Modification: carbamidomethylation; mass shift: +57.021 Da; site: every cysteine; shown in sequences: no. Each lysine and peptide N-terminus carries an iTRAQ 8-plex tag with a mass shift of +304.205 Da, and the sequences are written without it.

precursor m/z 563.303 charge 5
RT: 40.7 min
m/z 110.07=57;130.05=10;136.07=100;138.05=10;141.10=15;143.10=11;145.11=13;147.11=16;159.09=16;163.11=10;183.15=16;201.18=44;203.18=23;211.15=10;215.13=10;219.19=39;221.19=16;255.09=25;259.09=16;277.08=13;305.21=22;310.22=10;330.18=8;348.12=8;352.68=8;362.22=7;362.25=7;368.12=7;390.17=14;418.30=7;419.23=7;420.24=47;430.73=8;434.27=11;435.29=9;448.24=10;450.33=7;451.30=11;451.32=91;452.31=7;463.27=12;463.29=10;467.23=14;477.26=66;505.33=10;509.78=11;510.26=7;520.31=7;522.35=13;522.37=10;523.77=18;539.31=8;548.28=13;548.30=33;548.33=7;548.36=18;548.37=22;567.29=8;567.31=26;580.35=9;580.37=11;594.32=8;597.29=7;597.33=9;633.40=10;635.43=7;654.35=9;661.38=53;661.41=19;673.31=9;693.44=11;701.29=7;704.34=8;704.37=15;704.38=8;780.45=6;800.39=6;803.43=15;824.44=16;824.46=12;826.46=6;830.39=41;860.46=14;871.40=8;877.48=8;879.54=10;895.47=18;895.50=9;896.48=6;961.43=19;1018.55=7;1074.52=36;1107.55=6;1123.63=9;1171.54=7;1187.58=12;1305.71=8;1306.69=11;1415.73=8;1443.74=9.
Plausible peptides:
- DFHVGWFIHPIVYGEYPK - 0.99
Modified residues: only the fixed ones
Molecular formula: C124[13C]14H194N30[15N]2O31
Explained intensity: 29%
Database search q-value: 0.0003
Observed mass: 2811.479 Da
What each peak is: y1 at 451.32; y2 at 548.37; b1 at 420.24; b2 at 567.31; b3 at 704.37; b4 at 803.43; b5 at 860.46; b5^2 at 430.73; b6^2 at 523.77; b8 at 1306.69; b9 at 1443.74; a2 at 539.31; imm(H) at 110.07; imm(Y) at 136.07; imm(W) at 159.09

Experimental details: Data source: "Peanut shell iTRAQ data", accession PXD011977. Organism of origin: Arachis hypogaea. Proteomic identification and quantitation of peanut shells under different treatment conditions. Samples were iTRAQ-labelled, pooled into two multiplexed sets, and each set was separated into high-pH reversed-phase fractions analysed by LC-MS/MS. The sample: run type: fraction series; material: shell; extract: high-pH reversed-phase peptide fraction; itraq channels: mixed treatment conditions. Enzymatic digestion was performed using trypsin. Instrument used: TripleTOF 5600.